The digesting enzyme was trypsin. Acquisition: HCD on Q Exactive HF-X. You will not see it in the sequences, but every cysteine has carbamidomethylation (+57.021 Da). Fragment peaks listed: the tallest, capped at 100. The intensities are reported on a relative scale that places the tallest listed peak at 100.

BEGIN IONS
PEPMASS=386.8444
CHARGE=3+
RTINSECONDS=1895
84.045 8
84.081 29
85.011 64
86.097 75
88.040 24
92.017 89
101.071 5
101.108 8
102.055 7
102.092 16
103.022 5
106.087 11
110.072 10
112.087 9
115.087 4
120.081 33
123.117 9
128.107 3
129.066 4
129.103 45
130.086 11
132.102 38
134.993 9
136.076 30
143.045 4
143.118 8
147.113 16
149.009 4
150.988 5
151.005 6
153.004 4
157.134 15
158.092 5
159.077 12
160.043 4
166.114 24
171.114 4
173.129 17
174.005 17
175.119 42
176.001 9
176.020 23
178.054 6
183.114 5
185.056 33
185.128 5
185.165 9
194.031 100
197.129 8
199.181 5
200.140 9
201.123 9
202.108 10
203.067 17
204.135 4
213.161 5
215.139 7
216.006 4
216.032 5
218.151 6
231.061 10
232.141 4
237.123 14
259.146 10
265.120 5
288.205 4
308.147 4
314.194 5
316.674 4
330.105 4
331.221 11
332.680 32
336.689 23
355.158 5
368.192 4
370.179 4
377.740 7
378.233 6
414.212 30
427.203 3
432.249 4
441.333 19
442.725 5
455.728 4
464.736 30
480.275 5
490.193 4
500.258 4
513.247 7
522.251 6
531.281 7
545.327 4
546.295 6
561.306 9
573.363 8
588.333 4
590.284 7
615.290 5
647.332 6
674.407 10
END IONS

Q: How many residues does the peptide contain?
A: 9 residues.

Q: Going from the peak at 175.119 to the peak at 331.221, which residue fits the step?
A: The gap equals 156.102 and corresponds to arginine (R), which has a residue mass of 156.101.

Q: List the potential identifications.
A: {"DDTYFADRR": "99%"}

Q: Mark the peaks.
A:
175.119 y1
120.081 imm. F
332.680 y5^2
136.076 imm. Y
464.736 y7^2
414.212 y6^2
88.040 a1
166.114 y2^2
203.067 a2
331.221 y2
231.061 b2
259.146 y4^2
112.087 imm. R-NH3
513.247 y8-H2O^2
522.251 y8^2
647.332 y5-NH3
158.092 y1-NH3
314.194 y2-NH3
500.258 y4-NH3
455.728 y7-H2O^2